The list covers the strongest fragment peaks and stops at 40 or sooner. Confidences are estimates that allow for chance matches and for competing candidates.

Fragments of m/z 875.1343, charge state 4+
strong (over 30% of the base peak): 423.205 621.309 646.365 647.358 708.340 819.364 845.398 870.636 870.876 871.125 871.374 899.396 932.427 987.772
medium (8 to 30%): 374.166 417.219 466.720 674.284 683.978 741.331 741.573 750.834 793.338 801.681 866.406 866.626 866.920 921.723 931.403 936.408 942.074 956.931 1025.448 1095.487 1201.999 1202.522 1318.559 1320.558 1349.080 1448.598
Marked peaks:
| m/z | ion |
|---|---|
| 417.219 | y4+ |
| 621.309 | y6+ +GF |
| 708.340 | y7+ +S |
| 845.398 | y8+ +H |
| 423.205 | y8++ |
| 932.427 | y9+ +S |
| 466.720 | y9++ |
| 1095.487 | y10+ +Y |
| 750.834 | y14++ |
| 819.364 | y15++ +H |
| 956.931 | y17++ +FQ |
| 1025.448 | y18++ +H |
| 683.978 | y18+++ |
| 899.396 | y24+++ |
| 942.074 | y25+++ +Q |
| 987.772 | y26+++ +H |
| 374.166 | b4+ |
| 674.284 | b6+ +YH |
| 1320.558 | b12+ |
| 1448.598 | b13+ +Q |
| 793.338 | b14++ +H |
| 1201.999 | b21++ |
| 801.681 | b21+++ |
| 1318.559 | b23-NH3++ |
| 870.636 | precursor-H2O++++ |
| 870.876 | precursor-NH3++++ |
| 871.125 | precursor-NH3++++ iso1 |
| 871.374 | precursor-NH3++++ iso2 |
Peptide call: GSQTYHQGGQFEQHFQHGGYQYSHSGFGQGR [confident, 99%]
Molecular formula: C153H205N49O48 | Mass error: -0.7 ppm | Bonds covered: 15 of 30 | From protein: Protein FAM98A (Fam98a, Q3TJZ6) | Protein positions: 481-511 | Precursor neutral mass: 3496.508 Da | Order not fixed by the main ion series: G1-T4, G8-E12, F15-Q16, G18-Q21, G26-F27, G28-R31

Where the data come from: The sample originates from Mus musculus. The sample: strain: NRAS-mutated mouse melanoma cells; material: cultured melanoma cells; medium: HAM F-12 with 10% fetal bovine serum; extract: anti-ARAF immunoprecipitation, on-bead tryptic digest. Enzyme used for proteolysis: trypsin. Fragment spectra were generated by HCD and measured on Q Exactive HF-X.